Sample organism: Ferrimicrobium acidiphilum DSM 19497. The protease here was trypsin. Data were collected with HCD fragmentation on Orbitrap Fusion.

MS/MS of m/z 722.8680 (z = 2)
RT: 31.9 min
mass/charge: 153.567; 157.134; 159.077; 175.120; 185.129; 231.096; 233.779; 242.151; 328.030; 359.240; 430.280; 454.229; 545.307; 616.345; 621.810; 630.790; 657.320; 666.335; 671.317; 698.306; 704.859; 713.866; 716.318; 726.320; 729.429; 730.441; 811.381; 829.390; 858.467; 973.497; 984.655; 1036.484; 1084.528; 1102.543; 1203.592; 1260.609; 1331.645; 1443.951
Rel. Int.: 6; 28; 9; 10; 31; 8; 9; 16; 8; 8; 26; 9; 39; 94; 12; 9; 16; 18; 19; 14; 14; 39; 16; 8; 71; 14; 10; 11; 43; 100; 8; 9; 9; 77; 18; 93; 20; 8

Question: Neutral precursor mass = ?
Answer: Subtract 1.00728 from the m/z and multiply the result by 2: 1443.721 Da.

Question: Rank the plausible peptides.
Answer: {"LAGTEDELADAALR": "almost certain"}

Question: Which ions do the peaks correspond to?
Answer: 175.120 -> y1 | 359.240 -> y3 | 430.280 -> y4 | 545.307 -> y5 | 616.345 -> y6 | 729.429 -> y7 | 858.467 -> y8 | 973.497 -> y9 | 1102.543 -> y10 | 1203.592 -> y11 | 1260.609 -> y12 | 1331.645 -> y13 | 666.335 -> y13++ | 185.129 -> b2 | 242.151 -> b3 | 716.318 -> b7 | 829.390 -> b8 | 1084.528 -> y10-H2O | 621.810 -> y12-H2O++ | 657.320 -> y13-H2O++ | 454.229 -> b5-H2O | 698.306 -> b7-H2O | 811.381 -> b8-H2O | 157.134 -> a2 | 713.866 -> prec-H2O++ | 159.077 -> internal GT | 231.096 -> internal TE